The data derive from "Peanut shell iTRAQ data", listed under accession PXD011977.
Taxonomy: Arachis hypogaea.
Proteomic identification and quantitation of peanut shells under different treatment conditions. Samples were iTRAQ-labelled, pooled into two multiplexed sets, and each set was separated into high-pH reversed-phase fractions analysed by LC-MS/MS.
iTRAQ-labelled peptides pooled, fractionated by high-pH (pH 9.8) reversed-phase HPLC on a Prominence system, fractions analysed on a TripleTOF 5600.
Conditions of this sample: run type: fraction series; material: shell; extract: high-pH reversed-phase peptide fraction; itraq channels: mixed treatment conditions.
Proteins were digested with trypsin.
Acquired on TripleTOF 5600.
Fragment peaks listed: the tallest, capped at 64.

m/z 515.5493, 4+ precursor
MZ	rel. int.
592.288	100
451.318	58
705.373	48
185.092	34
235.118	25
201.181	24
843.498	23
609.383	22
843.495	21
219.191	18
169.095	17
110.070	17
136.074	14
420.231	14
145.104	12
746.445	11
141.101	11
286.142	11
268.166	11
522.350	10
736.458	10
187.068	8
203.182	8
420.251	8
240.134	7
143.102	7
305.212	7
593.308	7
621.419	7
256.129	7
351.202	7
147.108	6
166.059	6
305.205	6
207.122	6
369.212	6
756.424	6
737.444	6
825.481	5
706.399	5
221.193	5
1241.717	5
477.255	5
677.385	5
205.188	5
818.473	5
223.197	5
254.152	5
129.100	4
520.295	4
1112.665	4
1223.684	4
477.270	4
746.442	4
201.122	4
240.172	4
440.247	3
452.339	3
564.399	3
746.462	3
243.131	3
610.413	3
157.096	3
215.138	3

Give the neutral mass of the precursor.
With 1.00728 as the proton mass, (m/z − 1.00728) × 4 = 2058.168 Da.

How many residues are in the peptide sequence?
14 residues in total.

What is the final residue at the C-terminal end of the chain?
K (lysine).

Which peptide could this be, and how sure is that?
* [iTRAQ8plex]-DGDLLEGVIPHSAK[iTRAQ8plex] - 0.99

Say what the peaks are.
451.32  y1 +K[iTRAQ8plex]
522.35  y2 +A
609.38  y3 +S
746.45  y4 +H
843.50  y5 +P
1112.67  y8 +GVI
1241.72  y9 +E
477.26  b2 +[iTRAQ8plex]-DG
592.29  b3 +D
705.37  b4 +L
825.48  y5-H2O
1223.68  y9-H2O
157.10  int. GV
207.12  int. PH-CO
235.12  int. PH
110.07  imm. H
305.21  cleaved tag

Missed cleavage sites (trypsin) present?
Missed sites: 0.

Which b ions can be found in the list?
b2, b3 and b4.

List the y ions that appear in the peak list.
y1, y2, y3, y4, y5, y8 and y9.